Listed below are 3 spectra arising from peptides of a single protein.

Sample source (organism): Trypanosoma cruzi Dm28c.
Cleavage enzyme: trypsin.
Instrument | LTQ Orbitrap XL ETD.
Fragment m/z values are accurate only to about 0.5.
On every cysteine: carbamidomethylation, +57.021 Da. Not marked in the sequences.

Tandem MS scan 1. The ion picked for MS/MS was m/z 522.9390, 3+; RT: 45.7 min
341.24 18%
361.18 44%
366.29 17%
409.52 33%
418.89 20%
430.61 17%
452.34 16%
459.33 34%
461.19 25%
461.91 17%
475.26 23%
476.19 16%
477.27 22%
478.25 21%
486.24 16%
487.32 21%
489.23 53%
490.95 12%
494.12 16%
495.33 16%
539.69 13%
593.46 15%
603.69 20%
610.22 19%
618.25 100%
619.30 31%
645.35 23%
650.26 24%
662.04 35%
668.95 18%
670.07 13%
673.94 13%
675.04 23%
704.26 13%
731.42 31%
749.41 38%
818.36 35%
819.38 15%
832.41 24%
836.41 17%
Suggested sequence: LNHEGVVSLEQWR [0.99]
What each peak is:
361.18	y2+
366.29	y5++ or b7-H2O++
409.52	y6++
418.89	b8++
459.33	y7++
475.26	b9++
489.23	y3+
494.12	b4+
539.69	b10++
603.69	b11++
618.25	y4+
619.30	y4+ isotope
650.26	b6+
731.42	y5+
749.41	b7+
818.36	y6+
819.38	y6+ isotope
836.41	b8+

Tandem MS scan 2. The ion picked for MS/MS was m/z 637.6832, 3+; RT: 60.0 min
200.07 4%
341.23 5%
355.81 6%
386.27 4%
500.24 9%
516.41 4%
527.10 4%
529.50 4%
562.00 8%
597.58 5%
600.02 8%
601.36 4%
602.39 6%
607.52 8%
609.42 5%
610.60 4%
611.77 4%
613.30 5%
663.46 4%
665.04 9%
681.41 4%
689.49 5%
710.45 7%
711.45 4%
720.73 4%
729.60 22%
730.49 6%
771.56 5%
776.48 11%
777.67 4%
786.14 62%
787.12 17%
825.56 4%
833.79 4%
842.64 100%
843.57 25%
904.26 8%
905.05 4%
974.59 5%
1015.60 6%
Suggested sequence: NLLLEDFLKDPTSHIR [0.99]
What each peak is:
200.07	a2+
341.23	b3+
355.81	y6++
601.36	b10++
607.52	y10++
613.30	y5+
665.04	y11++
681.41	b6-NH3+
710.45	y6+
711.45	y6+ isotope
729.60	y12++
786.14	y13++
825.56	y7+
842.64	y14++

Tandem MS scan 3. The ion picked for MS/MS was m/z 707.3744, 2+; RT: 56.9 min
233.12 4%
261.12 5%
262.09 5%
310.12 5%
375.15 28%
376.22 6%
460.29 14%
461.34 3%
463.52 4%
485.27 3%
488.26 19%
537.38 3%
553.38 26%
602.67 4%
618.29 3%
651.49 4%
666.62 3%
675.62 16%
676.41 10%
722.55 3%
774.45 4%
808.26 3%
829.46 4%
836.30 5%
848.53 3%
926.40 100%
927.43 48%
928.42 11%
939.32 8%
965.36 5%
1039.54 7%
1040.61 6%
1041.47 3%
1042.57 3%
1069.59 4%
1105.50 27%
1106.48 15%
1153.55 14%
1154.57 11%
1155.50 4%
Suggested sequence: IFNLPEYQVYK [0.99]
What each peak is:
233.12	a2+
261.12	b2+
310.12	y2+
375.15	b3+
376.22	b3+ isotope
460.29	a4+
488.26	b4+
537.38	y4+
829.46	y6+
926.40	y7+
927.43	y7+ isotope
1039.54	y8+
1153.55	y9+
1154.57	y9+ isotope

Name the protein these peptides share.
Putative retrotransposon hot spot protein (RHS) (C4B63_93g43, A0A2V2UTR0).

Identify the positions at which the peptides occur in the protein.
IFNLPEYQVYK (119-129), LNHEGVVSLEQWR (130-142), NLLLEDFLKDPTSHIR (226-241).

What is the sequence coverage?
40 of 328 residues, which is 12%.